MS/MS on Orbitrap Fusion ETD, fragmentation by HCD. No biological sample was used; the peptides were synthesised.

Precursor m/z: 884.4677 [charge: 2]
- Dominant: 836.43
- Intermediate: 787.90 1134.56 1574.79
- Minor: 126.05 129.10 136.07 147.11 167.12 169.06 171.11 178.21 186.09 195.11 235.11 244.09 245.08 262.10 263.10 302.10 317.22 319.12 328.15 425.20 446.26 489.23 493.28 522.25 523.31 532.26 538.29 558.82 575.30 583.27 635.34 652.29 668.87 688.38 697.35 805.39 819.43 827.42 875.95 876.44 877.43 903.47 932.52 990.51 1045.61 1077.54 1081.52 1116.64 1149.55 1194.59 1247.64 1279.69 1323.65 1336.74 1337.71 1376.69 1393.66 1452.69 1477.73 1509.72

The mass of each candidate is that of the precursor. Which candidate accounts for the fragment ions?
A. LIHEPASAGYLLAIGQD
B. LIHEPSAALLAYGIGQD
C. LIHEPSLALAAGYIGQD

B, namely LIHEPSAALLAYGIGQD. How many b and y ions match? 7 for A, 15 for B and 10 for C.

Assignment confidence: high, 99%
Fragment ions:
262.10 y2
319.12 y3
489.23 y5
652.29 y6
836.43 y8
493.28 b4
819.43 b8
932.52 b9
1045.61 b10
523.31 b10++
1116.64 b11
558.82 b11++
1279.69 b12
1336.74 b13
668.87 b13++
244.09 y2-H2O
245.08 y2-NH3
302.10 y3-NH3
875.95 precursor-NH3++
171.11 internal GI
186.09 internal GQ
235.11 internal AY
136.07 immonium Y
876.44 precursor-NH3++ isotope